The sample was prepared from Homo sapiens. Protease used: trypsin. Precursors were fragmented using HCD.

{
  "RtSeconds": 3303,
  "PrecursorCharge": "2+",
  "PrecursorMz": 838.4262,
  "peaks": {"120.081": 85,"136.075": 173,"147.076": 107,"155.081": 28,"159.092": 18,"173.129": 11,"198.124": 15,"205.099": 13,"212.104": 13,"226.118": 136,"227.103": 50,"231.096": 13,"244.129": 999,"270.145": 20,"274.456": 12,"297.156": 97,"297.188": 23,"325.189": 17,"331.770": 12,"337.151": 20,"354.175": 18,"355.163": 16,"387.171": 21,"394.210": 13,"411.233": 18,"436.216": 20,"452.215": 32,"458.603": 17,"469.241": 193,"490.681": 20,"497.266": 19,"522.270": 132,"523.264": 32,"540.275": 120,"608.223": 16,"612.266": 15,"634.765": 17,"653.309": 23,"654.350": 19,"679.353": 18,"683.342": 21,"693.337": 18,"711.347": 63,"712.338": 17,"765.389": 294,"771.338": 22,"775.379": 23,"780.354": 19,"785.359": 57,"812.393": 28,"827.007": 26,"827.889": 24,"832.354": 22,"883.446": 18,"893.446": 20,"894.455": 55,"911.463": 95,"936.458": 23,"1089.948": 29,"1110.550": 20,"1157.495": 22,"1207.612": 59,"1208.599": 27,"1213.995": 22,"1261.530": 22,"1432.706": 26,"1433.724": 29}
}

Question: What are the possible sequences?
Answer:
1) WAEGPAVSLPQAPQPQ: 99%

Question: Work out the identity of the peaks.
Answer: {"y1": 147.076, "internal GP": 155.081, "immonium W": 159.092, "y2-H2O": 226.118, "y2-NH3": 227.103, "y2": 244.129, "internal PQA": 297.156, "internal GPAV": 325.189, "y3-H2O": 354.175, "y3-NH3": 355.163, "b3": 387.171, "internal PQAP": 394.210, "y4-NH3": 452.215, "y4": 469.241, "internal PQAPQ": 522.270, "y5": 540.275, "b7-H2O": 693.337, "b7": 711.347, "y7": 765.389, "b9-H2O": 893.446, "b9": 911.463, "b12": 1207.612}

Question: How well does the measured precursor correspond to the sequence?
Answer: Using the theoretical m/z of 838.4256, one obtains an error of +0.8 ppm.

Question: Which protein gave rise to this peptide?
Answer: DENN domain-containing protein 11 (DENND11, A4D1U4), residues 13 to 28.

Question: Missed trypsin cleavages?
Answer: No, none.